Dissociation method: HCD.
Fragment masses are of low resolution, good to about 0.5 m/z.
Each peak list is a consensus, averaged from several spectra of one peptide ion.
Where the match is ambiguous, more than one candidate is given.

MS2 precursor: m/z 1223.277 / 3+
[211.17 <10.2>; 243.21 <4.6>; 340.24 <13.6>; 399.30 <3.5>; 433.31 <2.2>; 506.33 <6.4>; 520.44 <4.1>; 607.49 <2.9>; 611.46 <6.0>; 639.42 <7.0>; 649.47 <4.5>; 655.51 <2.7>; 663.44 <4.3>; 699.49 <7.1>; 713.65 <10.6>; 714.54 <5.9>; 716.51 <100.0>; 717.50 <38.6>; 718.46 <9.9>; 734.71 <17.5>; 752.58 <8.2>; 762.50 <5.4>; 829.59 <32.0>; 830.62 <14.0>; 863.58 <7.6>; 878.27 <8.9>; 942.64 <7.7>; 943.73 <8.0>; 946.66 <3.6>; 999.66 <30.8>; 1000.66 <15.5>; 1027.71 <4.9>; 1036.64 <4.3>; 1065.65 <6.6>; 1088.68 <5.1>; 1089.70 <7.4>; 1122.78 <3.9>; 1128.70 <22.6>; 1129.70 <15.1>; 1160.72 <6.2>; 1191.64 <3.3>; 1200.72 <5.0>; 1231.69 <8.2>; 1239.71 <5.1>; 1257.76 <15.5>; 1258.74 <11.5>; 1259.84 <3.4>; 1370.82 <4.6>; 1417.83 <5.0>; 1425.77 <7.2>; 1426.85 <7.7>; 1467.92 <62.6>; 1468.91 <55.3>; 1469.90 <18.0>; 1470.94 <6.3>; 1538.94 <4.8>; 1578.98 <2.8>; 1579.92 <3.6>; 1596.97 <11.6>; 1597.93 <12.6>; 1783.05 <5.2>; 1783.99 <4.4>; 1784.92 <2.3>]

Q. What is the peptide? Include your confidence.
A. IVGLHQNTTTGSTDITDMWEPLEEGLLPLETTR (confidence 0.99)

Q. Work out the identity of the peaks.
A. 506.33 [y4]; 716.51 [y6]; 829.59 [y7]; 942.64 [y8]; 999.66 [y9]; 1128.70 [y10]; 1257.76 [y11]; 1370.82 [y12]; 1467.92 [y13]; 734.71 [y13^2]; 1596.97 [y14]; 1783.05 [y15]; 520.44 [b5]; 762.50 [b7]; 863.58 [b8]; 1122.78 [b11]; 1425.77 [b14]; 713.65 [b14^2]; 1538.94 [b15]; 878.27 [b17^2]; 943.73 [b18^2]; 1036.64 [b19^2]; 699.49 [y6-17]; 1239.71 [y11-18]; 1578.98 [y14-18]; 1579.92 [y14-17]; 946.66 [b9-18]; 1191.64 [b12-18]; 1027.71 [b19-18^2]; 717.50 [y6 isotope]; 830.62 [y7 isotope]; 1000.66 [y9 isotope]; 1129.70 [y10 isotope]; 1258.74 [y11 isotope]; 1426.85 [b14 isotope]; 1468.91 [y13 isotope]; 1597.93 [y14 isotope]; 1783.99 [y15 isotope]

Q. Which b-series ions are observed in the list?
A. b5, b7, b8, b11, b14, b15, b17, b18 and b19.